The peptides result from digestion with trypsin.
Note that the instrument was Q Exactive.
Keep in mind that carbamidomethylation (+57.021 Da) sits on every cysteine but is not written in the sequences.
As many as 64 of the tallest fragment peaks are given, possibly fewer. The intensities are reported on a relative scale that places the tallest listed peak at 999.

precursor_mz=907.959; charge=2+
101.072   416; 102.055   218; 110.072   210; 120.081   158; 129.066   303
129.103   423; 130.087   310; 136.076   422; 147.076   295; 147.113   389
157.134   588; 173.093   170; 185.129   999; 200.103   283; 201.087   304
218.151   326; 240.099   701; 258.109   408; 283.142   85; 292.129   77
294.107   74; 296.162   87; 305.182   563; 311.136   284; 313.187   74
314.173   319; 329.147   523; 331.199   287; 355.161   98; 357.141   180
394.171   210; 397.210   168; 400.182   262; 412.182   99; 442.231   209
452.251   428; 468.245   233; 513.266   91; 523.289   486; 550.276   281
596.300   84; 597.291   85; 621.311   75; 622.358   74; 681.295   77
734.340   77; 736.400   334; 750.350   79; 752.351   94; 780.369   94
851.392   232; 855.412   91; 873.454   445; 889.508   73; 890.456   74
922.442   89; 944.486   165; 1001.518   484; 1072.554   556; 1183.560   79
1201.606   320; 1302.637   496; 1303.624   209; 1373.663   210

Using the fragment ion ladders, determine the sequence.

For precursor m/z 907.959 and charge 2+: neutral mass 1813.903 Da.

Start at 19.018 (water plus a proton) and follow the y series from the C-terminus:
y1 147.113: +128.095 = K
y2 218.151: +71.038 = A
y3 305.182: +87.031 = S
y4 452.251: +147.069 = F
y5 523.289: +71.038 = A
y6 622.358: +99.069 = V
y7 736.400: +114.042 = N
y8 873.454: +137.054 = H
y9 944.486: +71.032 = A
y10 1001.518: +57.032 = G
y11 1072.554: +71.036 = A
y12 1201.606: +129.052 = E
y13 1302.637: +101.031 = T
Remaining mass between the last y ion and MH+: 512.27 = a gap, left open

b ladder, read from the N-terminal end, beginning with a proton (1.007):
b2 185.129: +184.122 = a gap, perhaps A + L/I
b3 314.173: +129.044 = E
b4 442.231: +128.058 = Q
b5 513.266: +71.035 = A

What the steps support is (184.122 Da)EQATEAGAHNVAFSAK; they leave the rest open.

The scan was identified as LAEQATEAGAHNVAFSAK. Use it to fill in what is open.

LA accounts for the 184.122 gap (calc. 184.121).
Total: 1813.896 Da calculated, 1813.903 Da from the precursor.

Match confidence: firm
Labelled peaks:
ion	m/z
y(1)	147.113
y(2)	218.151
y(3)	305.182
y(4)	452.251
y(5)	523.289
y(6)	622.358
y(7)	736.400
y(8)	873.454
y(9)	944.486
y(10)	1001.518
y(11)	1072.554
y(12)	1201.606
y(13)	1302.637
b(2)	185.129
b(3)	314.173
b(4)	442.231
b(5)	513.266
y(1)-H2O	129.103
y(1)-NH3	130.087
b(3)-H2O	296.162
b(6)-H2O	596.300
a(2)	157.134
int AG	129.066
int AT	173.093
int QA	200.103
int AE	201.087
int EQ-H2O	240.099
int EQ	258.109
int AEQ-H2O	311.136
int AEQ	329.147
int AEQA	400.182
imm(Q)	101.072
imm(E)	102.055
imm(H)	110.072
imm(F)	120.081